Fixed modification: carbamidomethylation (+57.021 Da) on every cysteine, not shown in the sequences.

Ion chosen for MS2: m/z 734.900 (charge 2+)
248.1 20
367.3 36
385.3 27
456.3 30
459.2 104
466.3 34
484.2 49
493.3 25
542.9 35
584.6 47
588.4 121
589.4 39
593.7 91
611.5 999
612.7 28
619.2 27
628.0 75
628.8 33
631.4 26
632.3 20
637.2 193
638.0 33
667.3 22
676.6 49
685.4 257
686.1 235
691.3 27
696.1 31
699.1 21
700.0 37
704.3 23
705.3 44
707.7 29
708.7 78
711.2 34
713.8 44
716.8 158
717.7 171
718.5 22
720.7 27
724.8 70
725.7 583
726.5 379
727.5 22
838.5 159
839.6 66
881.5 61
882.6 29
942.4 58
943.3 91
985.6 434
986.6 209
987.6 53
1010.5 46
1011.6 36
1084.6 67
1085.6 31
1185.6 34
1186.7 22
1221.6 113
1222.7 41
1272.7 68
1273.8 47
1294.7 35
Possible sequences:
#1 VPSTVFIHENGIR (confidence 0.99)
Modifications: none
Chemical formula: C66H105N19O19
Calculated mass: 1467.7834 Da
Share of listed intensity explained: 48%
Bonds covered: 9 of 12
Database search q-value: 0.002
Protein match: FACT complex subunit SPT16 (SPT16, P32558)
Organism: Saccharomyces cerevisiae
Peak identities:
b4-H2O 367.3
b4 385.3
a5 456.3
y4 459.2
b5-H2O 466.3
y8++ 493.3
y9++ 542.9
y5 588.4
y5 13C 589.4
y10++ 593.7
b6 631.4
y11++ 637.2
y12++ 685.4
precursor-H2O++ 725.7
y7 838.5
y7 13C 839.6
b8 881.5
b8 13C 882.6
y8 985.6
y8 13C 986.6
b9 1010.5
b9 13C 1011.6
y9 1084.6
y9 13C 1085.6
y10 1185.6
y10 13C 1186.7
y11 1272.7
y11 13C 1273.8
b12 1294.7

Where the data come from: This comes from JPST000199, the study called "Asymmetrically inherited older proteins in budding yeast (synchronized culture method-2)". The sample derives from Saccharomyces cerevisiae. Proteolysis: trypsin. The mass spectrometer used for acquisition was LTQ Orbitrap. Low-resolution MS/MS; allow 0.5 m/z on fragment masses.